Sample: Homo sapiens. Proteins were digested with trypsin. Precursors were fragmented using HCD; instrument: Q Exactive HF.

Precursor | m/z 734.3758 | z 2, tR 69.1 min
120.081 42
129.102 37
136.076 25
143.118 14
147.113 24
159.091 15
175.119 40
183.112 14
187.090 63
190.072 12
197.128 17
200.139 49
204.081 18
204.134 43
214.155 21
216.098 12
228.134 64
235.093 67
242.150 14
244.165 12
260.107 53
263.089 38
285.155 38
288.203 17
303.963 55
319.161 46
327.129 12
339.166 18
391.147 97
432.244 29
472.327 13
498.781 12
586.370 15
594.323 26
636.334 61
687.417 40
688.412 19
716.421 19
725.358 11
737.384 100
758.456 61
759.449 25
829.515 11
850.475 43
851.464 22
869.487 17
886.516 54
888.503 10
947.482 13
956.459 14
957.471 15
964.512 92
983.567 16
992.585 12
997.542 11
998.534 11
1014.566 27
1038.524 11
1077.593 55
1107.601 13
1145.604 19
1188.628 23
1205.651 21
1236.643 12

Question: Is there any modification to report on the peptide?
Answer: Yes, as follows: deamidation on N11.

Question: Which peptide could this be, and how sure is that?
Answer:
#1 MMQINLTGFLN[+0.9840]GK, 0.99

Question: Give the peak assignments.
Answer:
immonium F: 120.081
y1-H2O: 129.102
y1: 147.113
int IN-CO: 200.139
y2: 204.134
int QI-CO: 214.155
int IN: 228.134
a2: 235.093
int QI: 242.150
int MQ: 260.107
b2: 263.089
y3: 319.161
b3: 391.147
y4: 432.244
y11-H2O²⁺: 594.323
y6: 636.334
precursor-H2O²⁺: 725.358
y7: 737.384
y8: 850.475
y9-NH3: 947.482
y9: 964.512
y10: 1077.593
y11-NH3: 1188.628
y11: 1205.651

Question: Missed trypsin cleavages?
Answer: No missed cleavages.

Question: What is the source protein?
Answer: Serine/arginine repetitive matrix protein 1 (SRRM1, Q8IYB3), residues 84 to 96.

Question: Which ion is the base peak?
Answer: That's y7 at m/z 737.384, in other words the last 7 residues (TGFLNGK), charge 1+.

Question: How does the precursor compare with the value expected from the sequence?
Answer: The m/z calculates to 734.3704, so the error is +7.4 ppm.